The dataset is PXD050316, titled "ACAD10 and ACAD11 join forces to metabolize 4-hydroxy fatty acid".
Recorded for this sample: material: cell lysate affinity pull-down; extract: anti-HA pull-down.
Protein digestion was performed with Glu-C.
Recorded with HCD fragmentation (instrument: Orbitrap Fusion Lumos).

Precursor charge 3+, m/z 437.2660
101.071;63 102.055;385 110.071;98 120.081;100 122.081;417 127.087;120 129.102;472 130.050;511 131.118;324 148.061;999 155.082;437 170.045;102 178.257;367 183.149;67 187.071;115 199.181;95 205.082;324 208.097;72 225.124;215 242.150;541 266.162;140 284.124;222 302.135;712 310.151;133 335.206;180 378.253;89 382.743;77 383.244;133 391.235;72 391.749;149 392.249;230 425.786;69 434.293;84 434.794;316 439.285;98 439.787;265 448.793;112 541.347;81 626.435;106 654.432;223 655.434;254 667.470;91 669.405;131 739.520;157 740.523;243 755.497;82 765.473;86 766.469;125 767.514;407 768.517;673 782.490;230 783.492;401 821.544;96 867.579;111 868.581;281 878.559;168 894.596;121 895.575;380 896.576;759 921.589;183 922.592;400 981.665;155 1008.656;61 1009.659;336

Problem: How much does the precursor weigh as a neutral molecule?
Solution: 1308.776 Da, the result of (m/z minus 1.00728) times 3.

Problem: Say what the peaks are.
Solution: 148.061 -> y1, 302.135 -> y3, 242.150 -> b2, 130.050 -> y1-H2O, 102.055 -> imm(E), 895.575 -> b8, 205.082 -> y2, 782.490 -> b7, 284.124 -> y3-H2O, 225.124 -> b2-NH3, 335.206 -> b6^2+, 391.749 -> b7^2+, 669.405 -> b6, 187.071 -> y2-H2O, 867.579 -> a8, 439.285 -> b8-H2O^2+, 382.743 -> b7-H2O^2+, 101.071 -> imm(Q), 1008.656 -> b9

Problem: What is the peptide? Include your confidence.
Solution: IQTAVRLLLPGE
How sure: near certain, 99%

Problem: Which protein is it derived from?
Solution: Histone H2B type 1-D (H2BC5, P58876), residues 95 to 106 (other genes whose proteins hold it: 13).

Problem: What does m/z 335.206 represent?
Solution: It is b6^2+ at m/z 335.206: the first 6 residues (IQTAVR), charge 2+.

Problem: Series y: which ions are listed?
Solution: y1, y2 and y3.

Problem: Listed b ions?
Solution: b2, b6, b7, b8 and b9.